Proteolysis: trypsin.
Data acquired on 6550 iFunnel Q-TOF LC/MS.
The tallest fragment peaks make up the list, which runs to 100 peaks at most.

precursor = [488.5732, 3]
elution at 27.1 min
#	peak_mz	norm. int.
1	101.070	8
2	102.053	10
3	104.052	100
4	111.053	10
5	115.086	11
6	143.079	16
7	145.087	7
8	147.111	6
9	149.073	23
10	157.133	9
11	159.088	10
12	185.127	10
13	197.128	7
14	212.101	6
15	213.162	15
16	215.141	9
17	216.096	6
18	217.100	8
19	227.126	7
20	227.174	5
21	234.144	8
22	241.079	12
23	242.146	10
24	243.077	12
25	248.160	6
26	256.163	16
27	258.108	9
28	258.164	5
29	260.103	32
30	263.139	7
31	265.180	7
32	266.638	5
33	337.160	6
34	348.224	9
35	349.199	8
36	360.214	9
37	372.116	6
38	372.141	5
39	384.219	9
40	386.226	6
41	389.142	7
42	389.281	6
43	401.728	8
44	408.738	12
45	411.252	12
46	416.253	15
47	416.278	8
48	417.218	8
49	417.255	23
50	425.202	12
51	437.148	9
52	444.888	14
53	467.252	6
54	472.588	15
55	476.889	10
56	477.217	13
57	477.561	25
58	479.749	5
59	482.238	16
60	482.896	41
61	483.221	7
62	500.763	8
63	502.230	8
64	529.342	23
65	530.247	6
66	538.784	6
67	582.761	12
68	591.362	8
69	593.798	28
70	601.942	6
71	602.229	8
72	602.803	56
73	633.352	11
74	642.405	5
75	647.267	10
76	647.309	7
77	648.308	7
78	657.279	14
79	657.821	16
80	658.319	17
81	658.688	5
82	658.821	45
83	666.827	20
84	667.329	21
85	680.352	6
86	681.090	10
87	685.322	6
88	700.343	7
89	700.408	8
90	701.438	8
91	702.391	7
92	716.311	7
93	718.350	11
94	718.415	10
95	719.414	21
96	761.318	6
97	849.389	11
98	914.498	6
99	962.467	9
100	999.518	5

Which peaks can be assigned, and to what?
101.07 immonium Q, 102.05 immonium E, 104.05 immonium M, 147.11 y1+, 243.08 b2-NH3+, 248.16 y2+, 260.10 b2+, 372.12 b3-NH3+, 389.14 b3+, 425.20 y7++, 444.89 y11+++, 482.90 p-NH3+++, 502.23 b4+, 593.80 y10-H2O++, 602.80 y10++, 647.31 y5+, 657.82 y11-H2O++, 658.32 y11-NH3++, 666.83 y11++, 667.33 y11++ isotope, 700.34 y6-H2O+, 718.35 y6+, 849.39 y7+, 962.47 y8+

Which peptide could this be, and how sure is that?
MQELLMAHDFTK, firm, 99%